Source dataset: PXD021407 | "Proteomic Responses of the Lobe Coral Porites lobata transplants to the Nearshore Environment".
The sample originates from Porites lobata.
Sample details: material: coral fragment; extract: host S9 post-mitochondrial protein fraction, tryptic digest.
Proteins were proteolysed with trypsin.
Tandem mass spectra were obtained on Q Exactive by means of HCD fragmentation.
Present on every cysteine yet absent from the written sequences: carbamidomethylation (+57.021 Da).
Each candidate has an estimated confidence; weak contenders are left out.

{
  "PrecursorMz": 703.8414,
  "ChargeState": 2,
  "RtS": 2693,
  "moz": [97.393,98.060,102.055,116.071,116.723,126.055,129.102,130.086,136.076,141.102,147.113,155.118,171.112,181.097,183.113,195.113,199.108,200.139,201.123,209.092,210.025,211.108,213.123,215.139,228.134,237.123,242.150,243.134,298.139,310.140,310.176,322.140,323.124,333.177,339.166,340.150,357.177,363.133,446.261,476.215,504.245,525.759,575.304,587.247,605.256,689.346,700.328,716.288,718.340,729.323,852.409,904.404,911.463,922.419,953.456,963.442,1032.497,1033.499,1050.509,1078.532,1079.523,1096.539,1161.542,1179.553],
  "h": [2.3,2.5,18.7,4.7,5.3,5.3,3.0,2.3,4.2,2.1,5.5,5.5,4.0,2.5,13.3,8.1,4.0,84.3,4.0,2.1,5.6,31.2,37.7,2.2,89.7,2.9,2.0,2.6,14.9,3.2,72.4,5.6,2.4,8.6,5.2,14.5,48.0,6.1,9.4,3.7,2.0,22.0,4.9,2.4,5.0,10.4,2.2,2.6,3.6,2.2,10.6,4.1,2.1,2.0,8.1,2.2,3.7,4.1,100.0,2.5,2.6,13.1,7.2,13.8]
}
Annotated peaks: y1 +K 147.113, y3 +GE 333.177, y4 +L 446.261, y5 +E 575.304, y6 +N 689.346, y7 +Y 852.409, y8 +T 953.456, y9 +P 1050.509, y9^2+ 525.759, y10 +E 1179.553, b2 +NL 228.134, b3 +E 357.177, b6 +PTY 718.340, y1-H2O 129.102, y1-NH3 130.086, y9-H2O 1032.497, y10-H2O 1161.542, b2-NH3 211.108, b3-H2O 339.166, b3-NH3 340.150, b6-H2O 700.328, a2 200.139, internal LG 171.112, internal PT-H2O 181.097, internal PT 199.108, internal LE-CO 215.139, internal LE 243.134, internal PTYN 476.215, internal PTYNE 605.256, immonium E 102.055, immonium Y 136.076, y9-H2O isotope 1033.499
Assignment: NLEPTYNELGEK (near certain)
Explained intensity: 69%
Measured neutral mass: 1405.668 Da